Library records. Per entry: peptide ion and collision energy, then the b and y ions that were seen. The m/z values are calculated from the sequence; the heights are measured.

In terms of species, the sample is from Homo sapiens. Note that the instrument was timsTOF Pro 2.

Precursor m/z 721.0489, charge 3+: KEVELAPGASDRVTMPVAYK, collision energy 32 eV
1017.0222 ... 75 = y19(2+)
1008.0170 ... 64 = b19(2+)
952.5009 ... 39 = y18(2+)
926.4853 ... 25 = b18(2+)
902.9667 ... 60 = y17(2+)
890.9667 ... 100 = b17(2+)
841.4326 ... 53 = b16(2+)
838.4454 ... 71 = y16(2+)
781.9034 ... 65 = y15(2+)
746.3848 ... 72 = y14(2+)
670.3770 ... 54 = b6
599.3399 ... 10 = b5
577.3344 ... 26 = y5
549.2773 ... 51 = b11(2+)

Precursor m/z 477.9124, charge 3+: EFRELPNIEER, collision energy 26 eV
999.5258 ... 5 = b8
999.5106 ... 9 = y8
886.4418 ... 39 = b7
757.3839 ... 24 = y6
675.3461 ... 100 = b5
660.3311 ... 52 = y5
651.8437 ... 30 = y10(2+)
578.3094 ... 28 = y9(2+)
562.2620 ... 30 = b4
546.2882 ... 55 = y4
500.2665 ... 8 = b8(2+)
443.7245 ... 27 = b7(2+)
433.2194 ... 12 = b3
433.2041 ... 48 = y3
386.7030 ... 38 = b6(2+)
379.1956 ... 31 = y6(2+)
338.1767 ... 36 = b5(2+)
304.1616 ... 25 = y2

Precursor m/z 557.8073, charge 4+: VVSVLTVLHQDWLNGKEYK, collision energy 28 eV
1152.5684 ... 11 = y9
1015.5389 ... 98 = y17(2+)
922.4887 ... 68 = y15(2+)
865.9467 ... 100 = y14(2+)
851.4622 ... 15 = y7
738.3781 ... 23 = y6
709.3466 ... 86 = y11(2+)
439.2187 ... 37 = y3

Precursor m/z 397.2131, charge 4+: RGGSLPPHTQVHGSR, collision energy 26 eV
1018.5177 ... 33 = y9
921.4650 ... 42 = y8
784.4060 ... 35 = y7
683.3583 ... 42 = y6
555.2997 ... 34 = y5
509.7625 ... 69 = y9(2+)
471.2674 ... 38 = b5
461.2361 ... 48 = y8(2+)
456.2314 ... 47 = y4
452.2434 ... 41 = b9(2+)
358.1833 ... 100 = b4
319.1725 ... 44 = y3
271.1513 ... 31 = b3

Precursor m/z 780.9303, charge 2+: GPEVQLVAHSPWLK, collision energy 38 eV
1414.7478 ... 8 = b13
1406.7791 ... 41 = y12
1301.6637 ... 18 = b12
1277.7365 ... 41 = y11
1178.6681 ... 100 = y10
1050.6095 ... 44 = y9
1018.5316 ... 39 = b10
937.5254 ... 66 = y8
931.4996 ... 20 = b9
838.4570 ... 80 = y7
794.4407 ... 37 = b8
767.4199 ... 56 = y6
723.4036 ... 34 = b7
630.3610 ... 79 = y5
624.3351 ... 67 = b6
543.3289 ... 28 = y4
511.2511 ... 73 = b5
446.2762 ... 55 = y3
383.1925 ... 37 = b4
284.1241 ... 54 = b3

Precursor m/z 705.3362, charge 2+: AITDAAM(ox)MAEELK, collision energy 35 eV
1225.5439 ... 13 = y11
1150.4755 ... 58 = b11
1124.4962 ... 44 = y10
1009.4693 ... 66 = y9
938.4322 ... 65 = y8
892.3903 ... 34 = b9
867.3951 ... 48 = y7
720.3597 ... 36 = y6
589.3192 ... 68 = y5
543.2773 ... 65 = b6
472.2402 ... 76 = b5
286.1761 ... 100 = b3